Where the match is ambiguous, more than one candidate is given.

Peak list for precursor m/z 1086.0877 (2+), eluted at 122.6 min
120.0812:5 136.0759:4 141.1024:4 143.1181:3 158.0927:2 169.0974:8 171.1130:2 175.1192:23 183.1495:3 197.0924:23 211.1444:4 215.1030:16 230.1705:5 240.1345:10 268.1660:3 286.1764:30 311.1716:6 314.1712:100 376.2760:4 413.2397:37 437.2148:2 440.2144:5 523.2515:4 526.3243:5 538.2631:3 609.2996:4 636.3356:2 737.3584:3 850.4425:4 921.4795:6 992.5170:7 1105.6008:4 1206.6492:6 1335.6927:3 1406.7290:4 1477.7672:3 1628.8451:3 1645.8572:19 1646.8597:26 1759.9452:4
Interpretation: [+42.0106]-TAVVLPAAAETLAALQATFDR
Est. probability: 0.99
Calculated monoisotopic mass: 2170.1634 Da
Precursor error: -1.2 ppm
Bonds covered: 17 of 20
Observed mass: 2170.161 Da
Order not fixed by the main ion series: T1-A2, P6-A7, F19-D20
Explained peaks:
120.0812	immonium F
141.1024	int PA-CO
143.1181	int AV-CO
158.0927	y1-NH3
169.0974	int PA
171.1130	int AV
175.1192	y1
183.1495	int LP-CO
197.0924	b2-H2O
211.1444	int LP
215.1030	b2
240.1345	int PAA
286.1764	a3
311.1716	int PAAA
314.1712	b3
413.2397	b4
437.2148	y3
440.2144	int PAAAE
526.3243	b5
538.2631	y4
609.2996	y5
737.3584	y6
850.4425	y7
921.4795	y8
992.5170	y9
1105.6008	y10
1206.6492	y11
1335.6927	y12
1406.7290	y13
1477.7672	y14
1645.8572	y16
1646.8597	y16 M+1

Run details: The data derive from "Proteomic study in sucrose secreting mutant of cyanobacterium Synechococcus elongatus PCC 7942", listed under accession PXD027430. Material from Synechococcus elongatus PCC 7942 = FACHB-805 was analysed. Conditions of this sample: strain: PCC 7942. The proteins had been digested by trypsin. Instrument: Q Exactive HF.